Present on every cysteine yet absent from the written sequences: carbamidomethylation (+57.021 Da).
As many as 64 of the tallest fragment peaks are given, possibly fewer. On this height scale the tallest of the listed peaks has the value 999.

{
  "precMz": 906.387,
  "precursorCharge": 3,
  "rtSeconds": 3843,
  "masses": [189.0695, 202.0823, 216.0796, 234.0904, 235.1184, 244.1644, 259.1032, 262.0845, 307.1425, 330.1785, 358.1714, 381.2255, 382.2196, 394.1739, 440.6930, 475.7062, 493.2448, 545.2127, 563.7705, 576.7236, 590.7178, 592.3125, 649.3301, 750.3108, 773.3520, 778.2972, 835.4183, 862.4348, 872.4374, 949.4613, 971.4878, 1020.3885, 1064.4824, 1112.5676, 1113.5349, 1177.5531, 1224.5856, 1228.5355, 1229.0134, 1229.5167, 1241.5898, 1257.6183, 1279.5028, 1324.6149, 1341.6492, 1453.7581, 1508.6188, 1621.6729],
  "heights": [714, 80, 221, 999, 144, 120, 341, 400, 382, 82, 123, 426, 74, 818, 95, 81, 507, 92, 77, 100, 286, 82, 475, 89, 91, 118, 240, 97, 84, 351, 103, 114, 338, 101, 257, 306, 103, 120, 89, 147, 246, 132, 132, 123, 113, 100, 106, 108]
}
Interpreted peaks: [(307.1425, "y_2 +CK"), (394.1739, "y_3 +S"), (493.2448, "y_4 +V"), (592.3125, "y_5 +V"), (649.3301, "y_6 +G"), (835.4183, "y_7 +W"), (949.4613, "y_8 +N"), (1064.4824, "y_9 +D"), (1177.5531, "y_10 +L"), (1228.5355, "y_21^2"), (262.0845, "b_2 +CT"), (234.0904, "a_2"), (778.2972, "int. PGYCYH")]
Plausible peptides: {"CTPGYCYHGGQCVLDNWGVVSCK": "90%"}
Chemical formula: C115H169N33O36S4 | Cleavages seen: 10 of 22 | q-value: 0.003 | Source protein: Cadherin (DPMN_007529, A0A9D4MXI7) | Location: 2124-2146 | Observed mass: 2716.139 Da

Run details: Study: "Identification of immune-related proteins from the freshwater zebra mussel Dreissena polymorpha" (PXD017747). Sample source (organism): Dreissena polymorpha. Peptides were generated by digestion with trypsin. Instrument: Q Exactive HF.